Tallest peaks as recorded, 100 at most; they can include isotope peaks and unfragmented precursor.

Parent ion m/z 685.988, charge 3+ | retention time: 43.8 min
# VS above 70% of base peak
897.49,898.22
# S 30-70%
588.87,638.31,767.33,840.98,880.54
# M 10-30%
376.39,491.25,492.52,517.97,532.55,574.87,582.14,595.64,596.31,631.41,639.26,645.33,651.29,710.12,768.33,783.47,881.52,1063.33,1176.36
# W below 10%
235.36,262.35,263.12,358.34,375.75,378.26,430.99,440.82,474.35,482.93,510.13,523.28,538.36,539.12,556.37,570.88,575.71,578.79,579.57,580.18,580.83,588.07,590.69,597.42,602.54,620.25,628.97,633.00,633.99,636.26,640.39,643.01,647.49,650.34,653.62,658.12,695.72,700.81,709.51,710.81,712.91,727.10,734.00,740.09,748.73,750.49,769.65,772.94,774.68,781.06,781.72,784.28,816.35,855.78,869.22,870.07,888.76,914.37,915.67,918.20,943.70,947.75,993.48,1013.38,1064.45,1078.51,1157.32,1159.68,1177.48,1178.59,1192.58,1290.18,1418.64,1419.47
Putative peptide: YVDEAH[Carbamidomethyl]QYILEFDGGSR (moderate, 65%); YVDE[Carbamidomethyl]AHQYILEFDGGSR (very low, 5%)
The site of the modification is ambiguous.
Measured neutral mass: 2054.942 Da
Interpreted peaks (best match): 263.12: b2; 376.39: y4; 378.26: b3; 440.82: y8(2+); 491.25: y5; 532.55: b8(2+); 578.79: y10(2+); 588.87: b9(2+); 620.25: y6-18; 638.31: y6; 639.26: y6 13C; 643.01: y11(2+); 645.33: b10(2+); 710.12: b11(2+); 740.09: y12(2+); 767.33: y7; 768.33: y7 13C; 783.47: b12(2+); 840.98: b13(2+); 880.54: y8; 881.52: y8 13C; 897.49: y15(2+); 898.22: b15(2+); 993.48: y9; 1063.33: b8; 1064.45: b8 13C; 1176.36: b9; 1177.48: b9 13C; 1418.64: b11; 1419.47: b11 13C

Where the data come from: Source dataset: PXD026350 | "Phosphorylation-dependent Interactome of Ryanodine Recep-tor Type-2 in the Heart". Derived from Mus musculus. Experimental condition: material: heart ventricle lysate. The proteins had been digested by trypsin. Instrument: LTQ Orbitrap Discovery, CID. Low-resolution MS/MS; allow 0.5 m/z on fragment masses.